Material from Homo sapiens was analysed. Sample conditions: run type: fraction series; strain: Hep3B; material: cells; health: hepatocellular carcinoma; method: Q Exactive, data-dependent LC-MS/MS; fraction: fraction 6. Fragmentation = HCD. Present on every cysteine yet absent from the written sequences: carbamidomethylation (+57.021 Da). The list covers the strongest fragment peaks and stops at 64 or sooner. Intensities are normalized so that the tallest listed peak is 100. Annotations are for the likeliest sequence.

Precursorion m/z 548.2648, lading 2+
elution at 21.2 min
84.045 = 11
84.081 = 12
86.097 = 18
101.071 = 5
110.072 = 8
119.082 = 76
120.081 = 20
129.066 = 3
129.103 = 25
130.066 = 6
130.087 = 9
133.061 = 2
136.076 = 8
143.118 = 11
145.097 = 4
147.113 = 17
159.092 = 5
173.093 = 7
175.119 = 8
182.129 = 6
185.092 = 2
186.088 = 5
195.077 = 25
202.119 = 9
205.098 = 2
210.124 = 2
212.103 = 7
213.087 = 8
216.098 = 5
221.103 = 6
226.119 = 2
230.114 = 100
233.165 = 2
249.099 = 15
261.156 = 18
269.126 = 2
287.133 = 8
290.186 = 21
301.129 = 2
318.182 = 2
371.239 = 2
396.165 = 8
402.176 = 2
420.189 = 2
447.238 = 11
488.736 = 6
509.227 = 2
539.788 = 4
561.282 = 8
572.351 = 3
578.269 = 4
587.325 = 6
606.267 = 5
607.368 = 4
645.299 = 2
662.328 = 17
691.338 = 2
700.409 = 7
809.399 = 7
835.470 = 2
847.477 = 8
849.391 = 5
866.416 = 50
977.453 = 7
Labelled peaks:
ion	m/z
y1 +K	147.11
y2 +N	261.16
y3 +W	447.24
y4 +N	561.28
y5 +T	662.33
y6 +F	809.40
y7 +G	866.42
b2 +TQ	230.11
b3 +G	287.13
y1-H2O	129.10
y1-NH3	130.09
y5-NH3	645.30
y7-NH3	849.39
y8-NH3	977.45
y8-H2O²⁺	488.74
b2-H2O	212.10
b2-NH3	213.09
b3-H2O	269.13
a2	202.12
int(QG)	186.09
int(GF)	205.10
int(TN)	216.10
int(NW)	301.13
int(TNW)	402.18
int(GFTN)	420.19
immonium Q-NH3	84.05
immonium K-NH3	84.08
immonium Q	101.07
immonium F	120.08
immonium W	159.09
Top hit: TQGFTNWNK (confidence 99%)
Modifications: none; Formula: C49H70N14O15; Calculated mass: 1094.5145 Da; Share of listed intensity explained: 57%; Cleavages seen: 7 of 8; Protein: SWI/SNF-related matrix-associated actin-dependent regulator of chromatin subfamily A member 5 (SMARCA5, O60264); Residues: 839-847; Order taken from the database: T1-Q2